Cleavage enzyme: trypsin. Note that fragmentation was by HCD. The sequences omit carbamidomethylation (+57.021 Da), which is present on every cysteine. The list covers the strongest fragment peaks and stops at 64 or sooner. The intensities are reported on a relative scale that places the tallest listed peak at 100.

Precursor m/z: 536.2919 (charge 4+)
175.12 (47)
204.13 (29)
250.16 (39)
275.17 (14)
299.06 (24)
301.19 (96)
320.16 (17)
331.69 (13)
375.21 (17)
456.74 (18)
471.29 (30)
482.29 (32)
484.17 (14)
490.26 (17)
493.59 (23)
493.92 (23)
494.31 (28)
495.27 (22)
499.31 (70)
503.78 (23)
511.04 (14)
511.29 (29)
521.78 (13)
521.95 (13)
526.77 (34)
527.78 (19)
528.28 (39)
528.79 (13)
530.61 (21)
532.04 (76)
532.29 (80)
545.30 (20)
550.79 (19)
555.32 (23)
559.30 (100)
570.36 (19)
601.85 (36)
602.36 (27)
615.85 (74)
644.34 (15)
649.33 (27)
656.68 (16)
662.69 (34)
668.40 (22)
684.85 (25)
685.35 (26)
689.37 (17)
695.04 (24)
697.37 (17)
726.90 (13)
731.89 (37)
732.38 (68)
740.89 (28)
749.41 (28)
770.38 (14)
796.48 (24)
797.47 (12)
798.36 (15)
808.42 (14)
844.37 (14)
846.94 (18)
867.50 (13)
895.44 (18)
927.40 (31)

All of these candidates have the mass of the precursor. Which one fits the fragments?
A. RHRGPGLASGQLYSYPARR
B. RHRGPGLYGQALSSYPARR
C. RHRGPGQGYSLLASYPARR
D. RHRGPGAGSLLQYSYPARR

Which one? A, RHRGPGLASGQLYSYPARR. Tally of matched b and y ions: 17 for A, 12 for B, 11 for C and 14 for D.

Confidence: 0.99
Peak identities: 175.12 [y1] | 499.31 [y4] | 250.16 [y4^2] | 331.69 [y5^2] | 749.41 [y6] | 375.21 [y6^2] | 456.74 [y7^2] | 649.33 [y11^2] | 684.85 [y12^2] | 846.94 [y16^2] | 662.69 [y18^3] | 495.27 [b10^2] | 559.30 [b11^2] | 615.85 [b12^2] | 697.37 [b13^2] | 740.89 [b14^2] | 656.68 [b18^3] | 482.29 [y4-NH3] | 732.38 [y6-NH3] | 895.44 [y7-NH3] | 490.26 [b4-NH3] | 644.34 [b6-NH3] | 550.79 [b11-NH3^2] | 731.89 [b14-H2O^2] | 532.04 [precursor-NH3^4] | 532.29 [precursor-NH3^4 M+1] | 685.35 [y12^2 M+1]